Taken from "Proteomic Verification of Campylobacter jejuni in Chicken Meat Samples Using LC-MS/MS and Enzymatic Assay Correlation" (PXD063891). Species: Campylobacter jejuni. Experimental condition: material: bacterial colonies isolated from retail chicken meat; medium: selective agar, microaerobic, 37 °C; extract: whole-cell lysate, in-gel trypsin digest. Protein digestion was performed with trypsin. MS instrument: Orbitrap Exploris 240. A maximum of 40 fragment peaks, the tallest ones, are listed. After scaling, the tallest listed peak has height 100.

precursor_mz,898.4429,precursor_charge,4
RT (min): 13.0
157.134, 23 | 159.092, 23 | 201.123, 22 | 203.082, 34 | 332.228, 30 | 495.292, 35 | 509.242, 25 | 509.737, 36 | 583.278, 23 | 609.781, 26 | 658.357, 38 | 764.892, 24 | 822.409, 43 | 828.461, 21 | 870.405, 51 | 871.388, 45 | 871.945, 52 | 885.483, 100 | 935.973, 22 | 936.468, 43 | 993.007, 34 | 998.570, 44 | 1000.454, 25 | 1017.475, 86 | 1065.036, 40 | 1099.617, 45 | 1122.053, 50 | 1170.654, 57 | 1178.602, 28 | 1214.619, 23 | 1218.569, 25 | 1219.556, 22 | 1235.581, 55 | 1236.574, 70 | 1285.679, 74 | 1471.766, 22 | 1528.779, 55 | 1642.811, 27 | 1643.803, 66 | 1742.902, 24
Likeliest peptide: KDLGNGNGNFFALNGSIEVN[Deamidated]GWDATLGGLYYGKK
Certainty: 99%
Other possibilities: none found
Mods: deamidation on N20; Calculated mass: 3589.7478 Da; Mass error: -1.5 ppm; Share of listed intensity explained: 81%; Cleavages seen: 20 of 33
Explained peaks: 159.092 (Imm-W); 201.123 (internal SI); 332.228 (y3); 495.292 (y4); 509.242 (b10(2+)); 609.781 (b12-NH3(2+)); 658.357 (y5); 764.892 (y14(2+)); 822.409 (y15(2+)); 828.461 (y7); 870.405 (b9); 871.945 (y16(2+)); 885.483 (y8); 936.468 (y17(2+)); 993.007 (y18(2+)); 998.570 (y9); 1000.454 (b10-NH3); 1017.475 (b10); 1065.036 (y20(2+)); 1099.617 (y10); 1122.053 (y21(2+)); 1170.654 (y11); 1178.602 (y22(2+)); 1235.581 (b12); 1236.574 (b12 13C); 1285.679 (y12); 1471.766 (y13); 1528.779 (y14); 1643.803 (y15)